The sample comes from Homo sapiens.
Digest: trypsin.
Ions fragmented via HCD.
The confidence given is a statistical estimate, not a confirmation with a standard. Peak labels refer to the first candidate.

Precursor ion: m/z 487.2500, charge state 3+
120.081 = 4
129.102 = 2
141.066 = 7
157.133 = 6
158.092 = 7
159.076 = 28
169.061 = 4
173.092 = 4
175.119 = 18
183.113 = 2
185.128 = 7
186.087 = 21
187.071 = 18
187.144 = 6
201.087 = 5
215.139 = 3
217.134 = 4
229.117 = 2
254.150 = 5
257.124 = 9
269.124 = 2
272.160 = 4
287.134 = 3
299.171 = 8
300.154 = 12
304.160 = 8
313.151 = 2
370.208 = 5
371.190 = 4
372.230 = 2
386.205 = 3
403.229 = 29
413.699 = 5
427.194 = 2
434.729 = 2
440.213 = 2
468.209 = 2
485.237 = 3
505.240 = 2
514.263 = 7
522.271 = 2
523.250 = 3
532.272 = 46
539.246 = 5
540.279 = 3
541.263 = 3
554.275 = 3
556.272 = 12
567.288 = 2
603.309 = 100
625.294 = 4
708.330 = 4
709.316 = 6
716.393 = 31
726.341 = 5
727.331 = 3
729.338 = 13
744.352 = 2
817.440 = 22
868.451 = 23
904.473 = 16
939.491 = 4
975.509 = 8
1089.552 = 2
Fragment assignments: 175.119: y1, 304.160: y2, 403.229: y3, 532.272: y4, 603.309: y5, 716.393: y6, 817.440: y7, 904.473: y8, 975.509: y9, 1089.552: y10, 187.071: b2, 300.154: b3, 371.190: b4, 485.237: b5, 556.272: b6, 744.352: b8, 158.092: y1-NH3, 287.134: y2-NH3, 386.205: y3-NH3, 514.263: y4-H2O, 169.061: b2-H2O, 468.209: b5-NH3, 539.246: b6-NH3, 625.294: b7-H2O, 726.341: b8-H2O, 727.331: b8-NH3, 159.076: a2, 272.160: a3, 157.133: internal-AI-CO, 173.092: internal-AE-CO, 185.128: internal-AI, 186.087: internal-AN, 187.144: internal-TL-CO, 201.087: internal-AE, 215.139: internal-TL, 229.117: internal-EV, 257.124: internal-ANA, 299.171: internal-IAN, 370.208: internal-AIAN
Best match: N[Deamidated]AIANASTLAEVER - 0.80; NAIAN[Deamidated]ASTLAEVER - 0.20
Protein's organism: Homo sapiens